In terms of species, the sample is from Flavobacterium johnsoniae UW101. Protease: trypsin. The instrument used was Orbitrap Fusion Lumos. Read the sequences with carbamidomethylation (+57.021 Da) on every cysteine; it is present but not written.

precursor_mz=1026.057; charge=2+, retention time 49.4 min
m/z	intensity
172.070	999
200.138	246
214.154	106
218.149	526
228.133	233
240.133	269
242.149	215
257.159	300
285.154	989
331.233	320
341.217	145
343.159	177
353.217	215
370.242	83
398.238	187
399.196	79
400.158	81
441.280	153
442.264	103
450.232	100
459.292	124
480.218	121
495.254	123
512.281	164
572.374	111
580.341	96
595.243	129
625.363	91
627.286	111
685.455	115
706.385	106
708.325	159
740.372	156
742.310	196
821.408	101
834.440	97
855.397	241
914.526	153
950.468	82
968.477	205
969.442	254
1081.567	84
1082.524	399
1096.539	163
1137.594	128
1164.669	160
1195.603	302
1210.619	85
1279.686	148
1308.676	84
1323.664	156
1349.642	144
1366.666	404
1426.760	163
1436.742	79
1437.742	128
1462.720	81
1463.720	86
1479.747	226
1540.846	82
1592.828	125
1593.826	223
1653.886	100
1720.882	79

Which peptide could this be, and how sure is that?
GNIINLFDHLNDLLQIAK (99%)

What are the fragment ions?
{"172.070": "b2", "200.138": "y2-H2O", "214.154": "internal LQ-CO", "218.149": "y2", "228.133": "internal NI", "242.149": "internal LQ", "257.159": "a3", "285.154": "b3", "331.233": "y3", "341.217": "internal NII", "343.159": "internal LND", "370.242": "a4", "398.238": "b4", "400.158": "internal FDH", "441.280": "y4-H2O", "442.264": "y4-NH3", "459.292": "y4", "480.218": "internal DHLN", "495.254": "b5-NH3", "512.281": "b5", "572.374": "y5", "625.363": "b6", "685.455": "y6", "740.372": "b13++", "914.526": "y8", "1137.594": "b10", "1164.669": "y10", "1279.686": "y11", "1349.642": "b12-NH3", "1366.666": "b12", "1426.760": "y12", "1462.720": "b13-NH3", "1463.720": "b13-NH3 isotope", "1479.747": "b13", "1592.828": "b14", "1593.826": "b14 isotope", "1653.886": "y14", "1720.882": "b15"}

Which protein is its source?
Anaerobic ribonucleoside-triphosphate reductase (Fjoh_4058, A5FCK4), residues 459 to 476.

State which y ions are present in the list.
y2, y3, y4, y5, y6, y8, y10, y11, y12 and y14.

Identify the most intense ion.
At m/z 172.070 the ion is b2, which denotes the first 2 residues (GN), charge 1+.